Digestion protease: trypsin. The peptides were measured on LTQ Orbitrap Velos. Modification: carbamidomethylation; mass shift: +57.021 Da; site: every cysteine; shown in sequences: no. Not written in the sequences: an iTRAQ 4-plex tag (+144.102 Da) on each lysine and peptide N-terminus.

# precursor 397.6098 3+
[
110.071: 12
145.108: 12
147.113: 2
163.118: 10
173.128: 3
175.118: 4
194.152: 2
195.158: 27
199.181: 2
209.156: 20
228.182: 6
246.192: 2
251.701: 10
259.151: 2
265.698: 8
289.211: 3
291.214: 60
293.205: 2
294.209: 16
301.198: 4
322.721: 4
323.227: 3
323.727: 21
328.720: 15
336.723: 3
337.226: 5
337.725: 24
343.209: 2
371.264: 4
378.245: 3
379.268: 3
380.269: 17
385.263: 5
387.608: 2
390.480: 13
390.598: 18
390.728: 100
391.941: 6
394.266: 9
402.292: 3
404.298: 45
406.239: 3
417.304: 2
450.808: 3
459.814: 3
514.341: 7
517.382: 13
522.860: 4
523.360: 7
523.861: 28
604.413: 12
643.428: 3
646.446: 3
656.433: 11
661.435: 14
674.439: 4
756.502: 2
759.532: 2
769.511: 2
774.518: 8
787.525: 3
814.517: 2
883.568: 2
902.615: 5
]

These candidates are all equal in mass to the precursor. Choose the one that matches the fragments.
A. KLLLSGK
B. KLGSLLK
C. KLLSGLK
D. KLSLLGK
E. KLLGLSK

Best fit: B
Per candidate, the matched b and y ions number 7 for A, 15 for B, 10 for C, 7 for D and 8 for E.

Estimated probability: 99%
Ion assignments:
tag ion 145.108
b1^2 209.156
b2^2 265.698
y1 291.214
b3^2 294.209
b4-H2O^2 328.720
b4^2 337.725
b5-H2O^2 385.263
b5^2 394.266
y2 404.298
b1 417.304
b6^2 450.808
y3 517.382
y4 604.413
y5-H2O 643.428
a4 646.446
b4-H2O 656.433
y5 661.435
b4 674.439
y6-H2O 756.502
a5 759.532
b5-H2O 769.511
y6 774.518
b5 787.525